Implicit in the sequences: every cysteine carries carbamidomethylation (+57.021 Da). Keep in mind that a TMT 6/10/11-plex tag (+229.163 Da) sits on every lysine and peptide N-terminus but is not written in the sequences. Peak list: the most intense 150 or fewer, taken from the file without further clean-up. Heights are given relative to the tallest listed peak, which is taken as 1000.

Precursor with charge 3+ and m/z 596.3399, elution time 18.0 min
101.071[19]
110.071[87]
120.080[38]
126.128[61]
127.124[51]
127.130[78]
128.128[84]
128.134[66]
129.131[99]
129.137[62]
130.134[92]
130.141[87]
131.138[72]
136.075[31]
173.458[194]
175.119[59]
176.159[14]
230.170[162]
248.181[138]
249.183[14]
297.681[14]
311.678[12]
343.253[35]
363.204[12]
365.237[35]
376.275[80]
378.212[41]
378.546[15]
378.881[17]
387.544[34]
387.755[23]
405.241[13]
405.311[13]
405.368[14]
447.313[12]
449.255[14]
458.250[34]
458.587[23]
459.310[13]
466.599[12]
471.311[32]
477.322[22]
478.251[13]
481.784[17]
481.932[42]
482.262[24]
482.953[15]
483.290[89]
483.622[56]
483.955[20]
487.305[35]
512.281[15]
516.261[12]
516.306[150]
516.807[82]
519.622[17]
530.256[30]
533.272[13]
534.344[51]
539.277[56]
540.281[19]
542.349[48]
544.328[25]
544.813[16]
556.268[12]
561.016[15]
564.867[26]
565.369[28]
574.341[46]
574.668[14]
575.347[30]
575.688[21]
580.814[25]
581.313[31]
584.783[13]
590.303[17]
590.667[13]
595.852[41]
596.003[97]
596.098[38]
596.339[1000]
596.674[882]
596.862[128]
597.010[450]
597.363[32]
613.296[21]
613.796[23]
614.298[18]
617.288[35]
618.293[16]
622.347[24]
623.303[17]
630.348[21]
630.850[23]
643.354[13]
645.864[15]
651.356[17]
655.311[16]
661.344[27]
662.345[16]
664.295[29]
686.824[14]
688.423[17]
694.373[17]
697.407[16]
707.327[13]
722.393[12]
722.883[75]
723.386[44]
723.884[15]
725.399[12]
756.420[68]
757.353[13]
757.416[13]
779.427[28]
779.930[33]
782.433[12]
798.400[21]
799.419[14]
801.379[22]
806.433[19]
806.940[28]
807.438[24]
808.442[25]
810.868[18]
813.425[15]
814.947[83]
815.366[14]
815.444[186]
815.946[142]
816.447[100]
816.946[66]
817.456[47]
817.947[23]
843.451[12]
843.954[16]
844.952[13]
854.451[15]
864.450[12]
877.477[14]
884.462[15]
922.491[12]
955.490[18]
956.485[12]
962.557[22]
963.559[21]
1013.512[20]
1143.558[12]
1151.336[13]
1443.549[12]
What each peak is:
126.128: reporter
127.124: reporter
127.130: reporter
128.128: reporter
128.134: reporter
129.131: reporter
129.137: reporter
130.134: reporter
130.141: reporter
131.138: reporter
175.119: y1
230.170: whole tag
343.253: b1
387.755: y4²⁺
459.310: a3
487.305: b3
516.306: y7²⁺
516.807: y7²⁺ iso1
544.328: b4
590.667: parent-NH3³⁺
596.339: parent³⁺
596.674: parent³⁺ iso1
597.010: parent³⁺ iso2
622.347: y9²⁺
694.373: y11²⁺
722.883: y12²⁺
723.386: y12²⁺ iso1
723.884: y12²⁺ iso2
756.420: b6
806.940: b12²⁺
807.438: b12²⁺ iso1
813.425: b7
884.462: b8
1013.512: b9
Match: LGSGPDGAEEIKR (99%)
Precursor error: -0.7 ppm
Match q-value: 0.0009
Protein: Ribosomal protein S6 kinase alpha-1 (RPS6KA1, Q15418)
Protein positions: 305-317
Order taken from the database: P5-D6, E10-K12

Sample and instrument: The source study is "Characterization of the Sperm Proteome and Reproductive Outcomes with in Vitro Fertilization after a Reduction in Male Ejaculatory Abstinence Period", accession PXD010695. The specimen is from Homo sapiens. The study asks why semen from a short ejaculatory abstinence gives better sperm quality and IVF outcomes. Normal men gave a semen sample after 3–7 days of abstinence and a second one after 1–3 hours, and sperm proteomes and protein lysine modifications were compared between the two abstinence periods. Experimental condition: material: sperm from semen; clinical group: normal. Digestion was done with trypsin. The measurements used Orbitrap Fusion as the mass spectrometer and HCD for fragmentation.